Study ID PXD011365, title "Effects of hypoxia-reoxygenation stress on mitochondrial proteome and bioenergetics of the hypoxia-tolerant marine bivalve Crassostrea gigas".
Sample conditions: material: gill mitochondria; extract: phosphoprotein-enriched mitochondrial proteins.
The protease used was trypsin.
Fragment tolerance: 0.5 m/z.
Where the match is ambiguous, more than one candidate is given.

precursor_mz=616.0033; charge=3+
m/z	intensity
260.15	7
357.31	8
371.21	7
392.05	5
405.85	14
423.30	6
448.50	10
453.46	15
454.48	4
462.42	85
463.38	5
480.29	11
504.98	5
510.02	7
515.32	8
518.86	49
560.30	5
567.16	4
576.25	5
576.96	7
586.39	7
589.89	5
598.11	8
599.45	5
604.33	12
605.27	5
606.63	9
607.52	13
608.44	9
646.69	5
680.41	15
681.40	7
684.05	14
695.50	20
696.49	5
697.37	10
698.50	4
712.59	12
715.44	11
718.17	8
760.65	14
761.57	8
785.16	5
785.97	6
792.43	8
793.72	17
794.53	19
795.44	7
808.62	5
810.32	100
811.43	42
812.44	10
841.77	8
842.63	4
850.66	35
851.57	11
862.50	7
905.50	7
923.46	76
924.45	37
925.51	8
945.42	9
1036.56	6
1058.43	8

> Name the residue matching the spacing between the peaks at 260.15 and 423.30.
The observed gap, 163.15, agrees with the residue mass of tyrosine (Y), 163.06.

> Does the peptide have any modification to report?
The answer is no.

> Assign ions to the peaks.
mz,ion
260.15,y2
423.30,y3
480.29,y4
695.50,y6
357.31,b3
697.37,b6
576.25,b10++
684.05,b12++
712.59,b13++
793.72,b14++
850.66,b15++
405.85,b7++ or y7++
453.46,b8-H2O++ or y8-H2O++
462.42,y8++ or b8++
518.86,y9++ or b9++
810.32,y7 or b7
923.46,y8 or b8
696.49,y6 isotope
698.50,b6 isotope

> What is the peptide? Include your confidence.
1. DLKPENLLIDSQGYLK	very strong

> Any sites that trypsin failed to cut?
No.

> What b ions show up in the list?
b3, b6, b10, b12, b13, b14 and b15.